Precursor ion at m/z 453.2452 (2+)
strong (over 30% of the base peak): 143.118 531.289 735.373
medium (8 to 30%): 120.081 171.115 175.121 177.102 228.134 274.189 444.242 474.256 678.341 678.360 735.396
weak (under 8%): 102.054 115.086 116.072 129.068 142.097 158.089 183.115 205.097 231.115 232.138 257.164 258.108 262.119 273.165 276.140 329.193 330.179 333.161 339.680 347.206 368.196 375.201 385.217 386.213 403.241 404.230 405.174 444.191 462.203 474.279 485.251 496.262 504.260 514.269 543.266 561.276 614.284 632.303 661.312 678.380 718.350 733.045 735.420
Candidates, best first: {"GLGFGAEVR": "99%"}
PTMs: none | Chemical formula: C40H64N12O12 | Mass error: -0.9 ppm | Cleavages seen: 5 of 8 | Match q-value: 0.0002 | Residues the ladder does not order: G1-L2, G5-E7
Fragment matches: 175.121: y(1), 274.189: y(2), 531.289: y(5), 678.360: y(6), 339.680: y(6)²⁺, 735.373: y(7), 368.196: y(7)²⁺, 171.115: b(2), 228.134: b(3), 375.201: b(4), 632.303: b(7), 257.164: y(2)-NH3, 385.217: y(3)-H2O, 514.269: y(5)-NH3, 718.350: y(7)-NH3, 485.251: b(6)-H2O, 614.284: b(7)-H2O, 143.118: a(2), 347.206: a(4), 444.242: parent-H2O²⁺, 177.102: int(GF-CO), 205.097: int(GF), 258.108: int(GAE), 262.119: int(GFG), 102.054: immonium E, 120.081: immonium F

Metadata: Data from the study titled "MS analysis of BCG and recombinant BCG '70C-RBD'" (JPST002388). Digestion protease: trypsin. MS instrument: TripleTOF 5600.